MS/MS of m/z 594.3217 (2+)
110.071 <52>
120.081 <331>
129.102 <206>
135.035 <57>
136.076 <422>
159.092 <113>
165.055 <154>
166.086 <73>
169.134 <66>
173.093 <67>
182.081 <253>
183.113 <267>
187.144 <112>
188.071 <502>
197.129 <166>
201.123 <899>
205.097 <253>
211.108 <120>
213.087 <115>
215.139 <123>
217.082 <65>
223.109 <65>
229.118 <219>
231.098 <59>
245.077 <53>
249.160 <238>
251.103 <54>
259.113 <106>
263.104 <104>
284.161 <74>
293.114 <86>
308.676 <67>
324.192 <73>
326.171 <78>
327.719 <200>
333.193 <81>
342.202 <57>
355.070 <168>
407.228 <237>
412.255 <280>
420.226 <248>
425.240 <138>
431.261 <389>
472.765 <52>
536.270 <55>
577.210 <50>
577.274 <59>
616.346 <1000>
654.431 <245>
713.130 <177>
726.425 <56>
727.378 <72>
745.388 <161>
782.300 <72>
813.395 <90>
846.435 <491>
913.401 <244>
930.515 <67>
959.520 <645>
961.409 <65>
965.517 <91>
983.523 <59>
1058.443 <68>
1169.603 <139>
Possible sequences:
- EVLTEPVSKW (0.99)
Modified residues: none; Elemental formula: C55H86N12O17; Precursor error: +4.6 ppm; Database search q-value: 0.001; Taxon: Homo sapiens; Neutral mass: 1186.629 Da
Peak assignments:
- y5, 616.346
- a2, 201.123
- y8, 959.520
- y7, 846.435
- int. PVSK, 412.255
- y1, 205.097
- y3, 420.226
- b2, 229.118
- int. PV, 197.129
- y6, 745.388
- b4-H2O, 425.240
- int. LT, 215.139
- b2-H2O, 211.108
- int. TE-H2O, 213.087
- Imm-W, 159.092
- int. LT-CO, 187.144
- y2, 333.193
- int. EPV, 326.171
- int. PVS, 284.161
- b3-H2O, 324.192
- y6-H2O, 727.378
- y5^2, 308.676
- int. PV-CO, 169.134
- int. TE, 231.098
- b3, 342.202

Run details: Taxon: Homo sapiens. Conditions of this sample: material: primary tumor tissue (large intestine); clinical group: colorectal adenocarcinoma; extract: HLA class I peptides (W6/32 immunoprecipitation). The samples were not digested with a protease. Spectrometer: Orbitrap Ascend.